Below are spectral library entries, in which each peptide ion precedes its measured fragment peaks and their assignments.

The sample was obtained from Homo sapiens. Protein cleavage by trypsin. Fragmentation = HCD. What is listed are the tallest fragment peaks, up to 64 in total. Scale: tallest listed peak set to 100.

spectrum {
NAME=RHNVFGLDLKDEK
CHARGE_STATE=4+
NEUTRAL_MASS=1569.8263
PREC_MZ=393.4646
m/z|Rel. Int. %|label
143.1178|37|int GL-CO
147.1130|33|y(1)
147.5871|20|b(2)(2+)
149.0233|75|
157.1338|10|
167.0339|11|
169.1087|6|
171.1128|19|int GL
175.1189|20|
186.1239|16|
195.6030|6|b(3)-H2O(2+)
201.1239|11|
204.6088|81|b(3)(2+)
205.0973|15|int FG
205.1136|7|
231.6319|44|
240.1462|100|
242.1868|11|int LK
251.6285|6|y(4)-NH3(2+)
254.1423|39|b(4)(2+)
258.1445|70|y(2)-H2O
266.1720|6|a(2)
267.1089|10|
276.1554|61|y(2)
286.1393|24|int GLD
294.1665|52|b(2)
305.1637|23|
313.6786|7|
316.6840|56|y(5)(2+)
356.1882|31|b(6)(2+)
357.2138|20|int DLK
361.2209|24|
362.1828|11|
373.1726|11|y(3)-H2O
380.1881|19|
391.1826|69|y(3)
408.2107|87|b(3)
416.2070|18|
433.2082|28|int FGLD
459.2509|37|y(8)(2+)
470.2466|25|b(8)(2+)
472.2423|23|int DLKD
479.2830|36|a(4)
489.2778|14|
493.2779|34|
501.2696|12|y(4)-H2O
507.2784|76|b(4)
509.2623|12|
519.2777|69|y(4)
532.7839|44|y(9)(2+)
562.4212|20|
576.3117|28|
632.3615|18|y(5)
642.3503|26|
643.3458|12|
654.3469|17|b(5)
694.3477|20|b(6)-NH3
711.3678|61|b(6)
747.3884|39|y(6)
771.3887|13|
789.4137|25|
860.4686|13|y(7)
917.4943|33|y(8)
939.4781|12|b(8)
}
Posterior probability: 0.99

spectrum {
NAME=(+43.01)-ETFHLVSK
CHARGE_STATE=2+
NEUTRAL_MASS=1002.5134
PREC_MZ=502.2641
m/z|Rel. Int. %|label
120.0806|17|imm F
129.1022|73|y(1)-H2O
130.0862|46|y(1)-NH3
136.0756|13|
140.0703|8|
145.0608|49|a(1)
147.1129|55|y(1)
171.1129|9|
173.0557|83|b(1)
175.1190|19|
185.0922|13|
199.1077|12|
201.1236|10|
203.1031|8|
213.0863|8|
215.1389|13|y(4)-NH3(2+)
216.1341|33|y(2)-H2O
221.1283|18|
223.1551|14|int HL-CO
229.1547|15|
234.1446|100|y(2)
243.1328|7|
246.1254|8|
251.1501|47|int HL
256.0926|21|b(2)-H2O
257.1392|8|int FH-CO
264.1342|11|
274.1030|21|b(2)
285.1344|32|int FH
292.1816|25|y(5)(2+)
332.2076|18|
333.2131|39|y(3)
350.2181|32|int HLV
365.7153|13|y(6)(2+)
386.1820|49|int TFH
398.2183|41|int FHL
403.1591|9|b(3)-H2O
416.2403|15|y(7)(2+)
437.2507|9|int HLVS
446.2968|53|y(4)
462.7501|18|
469.2191|12|
471.7553|21|
482.2347|11|
483.2998|8|
497.2146|23|
497.2855|10|int FHLV
499.2660|32|int TFHL
515.2244|11|
530.2354|8|a(4)
541.2037|23|
558.2306|45|b(4)
565.3453|7|y(5)-H2O
583.3556|65|y(5)
598.3344|14|
610.2975|20|
628.3079|12|
654.2867|10|
671.3149|23|b(5)
709.3662|8|
730.4244|24|y(6)
745.4196|10|
773.4155|7|
831.4720|23|y(7)
}
Posterior probability: 0.99

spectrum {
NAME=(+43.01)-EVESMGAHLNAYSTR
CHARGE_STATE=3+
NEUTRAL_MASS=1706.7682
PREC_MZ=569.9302
m/z|Rel. Int. %|label
120.0807|20|
129.1021|18|
130.0863|8|
136.0757|20|imm Y
145.0609|32|a(1)
147.1130|11|
157.0608|17|
157.1340|9|
169.1338|16|
173.0558|100|b(1)
175.0715|13|
175.1190|26|y(1)
183.1125|16|
191.0856|8|
197.1288|12|
201.1236|30|int VE-CO
203.0664|19|
207.1131|14|int AY-CO
209.1037|8|int AH
211.1085|11|int VE-H2O
214.0825|8|
223.1556|10|
229.1185|20|int VE
235.1080|8|int AY
244.0932|9|
244.1657|10|
260.1982|11|
266.1251|16|int GAH
272.1245|15|b(2)
276.1016|9|int SMG
316.1514|10|int VES
317.1587|9|
322.1872|8|int AHL
331.1558|16|
363.1993|11|y(3)
456.2027|9|
466.2408|10|
481.2462|33|y(8)(2+)
484.1972|10|
506.2343|14|
516.7681|8|y(9)(2+)
524.2496|12|
526.2621|18|y(4)
545.2767|22|y(10)(2+)
579.3288|8|
597.3005|20|y(5)
604.2896|11|
610.7925|14|y(11)(2+)
654.3117|21|y(12)(2+)
661.3101|8|
666.3569|16|
709.8290|17|y(13)-H2O(2+)
711.3420|62|y(6)
716.3486|15|
718.8327|17|y(13)(2+)
722.3173|8|
795.4043|18|
824.4259|65|y(7)
829.4310|25|
899.5322|8|
928.5102|10|
961.4860|41|y(8)
1025.5573|18|
1089.5394|24|y(10)
}
Posterior probability: 0.99

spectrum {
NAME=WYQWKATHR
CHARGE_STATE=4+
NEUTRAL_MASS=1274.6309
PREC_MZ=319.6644
m/z|Rel. Int. %|label
110.0721|2|imm H
119.0498|3|
120.0813|9|
129.1027|16|
130.0656|14|
132.0723|2|
132.0812|26|
136.0761|61|imm Y
144.0812|2|
147.0446|2|
147.1129|2|
156.5928|3|y(2)(2+)
159.0796|2|
159.0920|37|imm W
170.0605|100|
175.1193|18|y(1)
181.0976|10|
207.1169|3|y(3)(2+)
214.6477|2|
218.1500|3|
242.6345|7|y(4)(2+)
244.1655|2|
259.2432|5|
267.1497|5|
273.1366|2|
279.0541|2|
292.1293|3|int YQ
297.0660|3|
298.1566|8|
300.1476|2|
301.0598|6|
301.1354|8|
302.0863|3|
303.4995|2|
303.8307|3|
304.1581|3|
306.6824|8|y(5)(2+)
308.4106|7|
308.6615|6|
311.1505|2|
312.1782|13|y(2)
315.4092|10|precursor-NH3(4+)
315.6581|8|precursor-NH3(4+) iso1
337.9285|2|
341.2184|5|
342.2211|7|
343.8402|2|
350.8503|5|
352.1790|2|
352.5121|6|
358.1867|3|
363.8569|7|y(8)(3+)
367.1779|2|
377.2120|3|
391.2101|6|y(6)-NH3(2+)
399.7238|13|y(6)(2+)
413.2267|17|y(3)
428.2455|3|
446.2346|6|
454.7488|17|y(7)-H2O(2+)
455.2414|27|y(7)-NH3(2+)
461.2437|2|
484.2635|34|y(4)
612.3611|10|y(5)
}
Posterior probability: 0.99

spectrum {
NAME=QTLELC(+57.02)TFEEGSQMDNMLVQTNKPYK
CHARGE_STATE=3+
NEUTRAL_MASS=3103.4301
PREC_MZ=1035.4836
m/z|Rel. Int. %|label
243.1340|22|
304.1582|38|
308.1601|24|
325.1859|18|y(5)(2+)
326.1695|14|b(3)-NH3
407.2284|77|y(3)
454.2359|18|b(4)-H2O
455.2172|54|b(4)-NH3
558.2819|21|
562.3157|81|
567.3143|22|b(5)-H2O
568.3035|21|b(5)-NH3
576.2875|13|
578.3094|100|
619.8353|54|
636.2959|41|
637.3014|44|
649.3649|14|y(5)
750.4070|23|y(6)
751.3514|17|
806.4097|18|
833.3824|40|
860.4756|14|y(7)-H2O
861.4523|45|y(7)-NH3
878.4665|54|y(7)
901.3929|15|
918.4658|21|
919.4719|21|
927.9593|13|
953.5021|12|
960.6710|34|
964.2261|52|
976.4670|12|
977.5490|80|y(8)
992.4667|13|
1029.8195|38|precursor-NH3(3+)
1047.4935|16|y(18)-H2O(2+)
1056.4827|18|y(18)(2+)
1066.5050|13|
1080.5305|38|
1090.6182|44|y(9)
1091.5598|19|
1130.0167|23|y(19)(2+)
1130.5323|38|
1162.5686|94|
1164.5973|23|
1179.5923|16|
1180.5458|51|y(20)(2+)
1221.6594|19|y(10)
1260.5643|36|y(21)(2+)
1303.6169|22|
1305.5873|15|
1308.6433|16|
1317.1228|19|y(22)(2+)
1317.6034|54|
1335.6989|23|y(11)
1374.7444|22|
1382.1228|17|
1382.6633|14|
1450.7180|23|y(12)
1451.7487|18|
1453.6927|38|
1853.8899|19|y(16)
3154.1042|16|
}
Posterior probability: 0.99